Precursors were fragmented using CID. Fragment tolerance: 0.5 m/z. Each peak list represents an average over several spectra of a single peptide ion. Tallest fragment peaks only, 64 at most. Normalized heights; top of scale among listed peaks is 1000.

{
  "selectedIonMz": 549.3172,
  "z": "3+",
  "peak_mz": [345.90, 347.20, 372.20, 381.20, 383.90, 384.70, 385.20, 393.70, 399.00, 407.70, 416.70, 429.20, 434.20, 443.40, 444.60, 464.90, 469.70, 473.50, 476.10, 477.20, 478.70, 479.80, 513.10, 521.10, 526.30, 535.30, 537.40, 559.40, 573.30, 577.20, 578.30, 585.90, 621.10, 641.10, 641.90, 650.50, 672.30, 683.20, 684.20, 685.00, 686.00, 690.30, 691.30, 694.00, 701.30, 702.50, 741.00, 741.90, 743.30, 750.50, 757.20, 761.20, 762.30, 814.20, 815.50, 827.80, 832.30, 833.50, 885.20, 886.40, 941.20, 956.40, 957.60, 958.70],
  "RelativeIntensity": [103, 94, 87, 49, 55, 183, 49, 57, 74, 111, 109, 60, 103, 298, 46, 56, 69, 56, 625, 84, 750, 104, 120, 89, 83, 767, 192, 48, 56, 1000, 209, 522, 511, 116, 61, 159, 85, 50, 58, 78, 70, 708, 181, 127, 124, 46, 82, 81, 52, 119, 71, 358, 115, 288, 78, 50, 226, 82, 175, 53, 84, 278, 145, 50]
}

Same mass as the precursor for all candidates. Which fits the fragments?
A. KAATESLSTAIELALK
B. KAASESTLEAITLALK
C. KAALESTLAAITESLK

C fits best.

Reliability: 99%
Ion assignments: 347.20 y3+; 381.20 y7++; 407.70 b8++ or y8-H2O++; 416.70 y8++; 434.20 b9-H2O++; 443.40 b9++; 476.10 y4+; 477.20 y4+ isotope; 478.70 b10++; 513.10 b5+; 526.30 b11-H2O++; 535.30 b11++; 577.20 y5+; 578.30 y5+ isotope; 585.90 b12++; 650.50 b13++; 672.30 y6-H2O+; 683.20 b7-H2O+; 684.20 b7-NH3+; 690.30 y6+; 691.30 y6+ isotope; 694.00 b14++; 701.30 b7+; 743.30 y7-H2O+; 750.50 b15++ or y15-H2O++; 761.20 y7+; 762.30 y7+ isotope; 814.20 b8+; 832.30 y8+; 885.20 b9+; 956.40 b10+; 957.60 b10+ isotope